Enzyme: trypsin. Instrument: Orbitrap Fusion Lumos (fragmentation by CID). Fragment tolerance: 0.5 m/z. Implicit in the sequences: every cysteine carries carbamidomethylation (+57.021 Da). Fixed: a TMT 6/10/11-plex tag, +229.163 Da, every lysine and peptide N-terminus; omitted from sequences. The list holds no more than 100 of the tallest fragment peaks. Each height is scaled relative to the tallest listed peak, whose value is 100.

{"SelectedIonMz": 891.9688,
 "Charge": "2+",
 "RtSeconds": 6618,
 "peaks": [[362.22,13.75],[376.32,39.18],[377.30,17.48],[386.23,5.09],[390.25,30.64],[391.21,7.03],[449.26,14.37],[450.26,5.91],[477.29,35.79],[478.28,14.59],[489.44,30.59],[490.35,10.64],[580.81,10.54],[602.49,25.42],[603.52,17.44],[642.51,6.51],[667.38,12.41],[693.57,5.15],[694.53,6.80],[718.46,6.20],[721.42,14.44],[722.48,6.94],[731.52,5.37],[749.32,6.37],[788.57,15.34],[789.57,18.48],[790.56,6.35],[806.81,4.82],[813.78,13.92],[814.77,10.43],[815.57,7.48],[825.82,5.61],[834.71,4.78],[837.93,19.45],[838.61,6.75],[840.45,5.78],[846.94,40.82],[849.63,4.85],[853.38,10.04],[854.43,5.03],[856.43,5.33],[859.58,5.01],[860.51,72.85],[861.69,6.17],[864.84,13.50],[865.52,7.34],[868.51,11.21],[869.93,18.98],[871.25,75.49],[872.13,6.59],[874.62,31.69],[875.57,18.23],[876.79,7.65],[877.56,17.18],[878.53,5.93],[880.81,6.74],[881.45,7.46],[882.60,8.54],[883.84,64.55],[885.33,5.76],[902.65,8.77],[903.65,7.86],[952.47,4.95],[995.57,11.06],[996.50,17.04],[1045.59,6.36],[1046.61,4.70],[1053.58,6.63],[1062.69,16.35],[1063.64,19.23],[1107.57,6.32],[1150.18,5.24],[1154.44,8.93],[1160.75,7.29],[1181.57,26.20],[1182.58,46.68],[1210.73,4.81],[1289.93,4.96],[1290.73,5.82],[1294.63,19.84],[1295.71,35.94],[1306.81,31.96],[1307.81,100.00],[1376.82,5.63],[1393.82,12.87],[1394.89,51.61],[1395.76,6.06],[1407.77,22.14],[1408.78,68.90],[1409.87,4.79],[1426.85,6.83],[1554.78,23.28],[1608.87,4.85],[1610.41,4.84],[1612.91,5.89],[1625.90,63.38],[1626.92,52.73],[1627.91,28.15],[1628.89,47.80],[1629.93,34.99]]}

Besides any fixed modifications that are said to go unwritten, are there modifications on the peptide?
None.

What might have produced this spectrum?
CSPFCNGEILK, 99%

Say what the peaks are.
362.22 -> a1, 376.32 -> y1, 390.25 -> b1, 391.21 -> b1 13C, 449.26 -> a2, 477.29 -> b2, 478.28 -> b2 13C, 489.44 -> y2, 490.35 -> y2 13C, 602.49 -> y3, 721.42 -> b4, 722.48 -> b4 13C, 731.52 -> y4, 788.57 -> y5, 881.45 -> b5, 883.84 -> parent-NH3 2+, 902.65 -> y6, 995.57 -> b6, 1045.59 -> y7-NH3, 1046.61 -> y7-NH3 13C, 1062.69 -> y7, 1181.57 -> b8, 1294.63 -> b9, 1306.81 -> y9, 1376.82 -> y10-NH3, 1393.82 -> y10, 1407.77 -> b10